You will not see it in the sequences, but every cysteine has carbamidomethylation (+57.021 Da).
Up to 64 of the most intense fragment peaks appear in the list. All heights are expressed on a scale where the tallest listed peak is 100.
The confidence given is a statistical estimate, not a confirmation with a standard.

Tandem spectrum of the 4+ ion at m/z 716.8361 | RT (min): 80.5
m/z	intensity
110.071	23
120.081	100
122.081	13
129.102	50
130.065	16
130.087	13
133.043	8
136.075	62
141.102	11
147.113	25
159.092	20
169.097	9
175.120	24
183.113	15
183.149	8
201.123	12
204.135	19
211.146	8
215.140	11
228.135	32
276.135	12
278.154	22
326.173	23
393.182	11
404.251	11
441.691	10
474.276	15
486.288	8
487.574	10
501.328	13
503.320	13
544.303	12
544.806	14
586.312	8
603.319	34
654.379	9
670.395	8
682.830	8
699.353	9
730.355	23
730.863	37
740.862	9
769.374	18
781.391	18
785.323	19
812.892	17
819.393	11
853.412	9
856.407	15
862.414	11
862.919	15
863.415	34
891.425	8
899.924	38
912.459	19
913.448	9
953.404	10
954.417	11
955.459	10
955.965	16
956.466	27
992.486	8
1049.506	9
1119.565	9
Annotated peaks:
y1+ +R	175.12
y13++	740.86
y14++ +G	769.37
y15++ +S	812.89
y16++ +S	856.41
y17++ +S	899.92
y18++ +I	956.47
b6+	785.32
b8+ +PA	953.40
immonium Y	136.08
Possible sequences:
1. YM(ox)M(ox)IVDPAISSSGPAGSYRPYDEGLR (confidence 0.90)
Chemical formula: C124H190N32O42S2
Calculated monoisotopic mass: 2863.3157 Da
Precursor error: -0.1 ppm
Bond coverage: 8 of 25
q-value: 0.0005
Protein's organism: Homo sapiens

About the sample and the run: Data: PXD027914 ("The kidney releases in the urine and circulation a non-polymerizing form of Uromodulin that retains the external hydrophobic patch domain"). Source species: Homo sapiens. Recorded for this sample: material: urine; method: Orbitrap Exploris 480, FAIMS 3 compensation voltages, 180 min gradient. The digestion used trypsin. The method of fragmentation was HCD.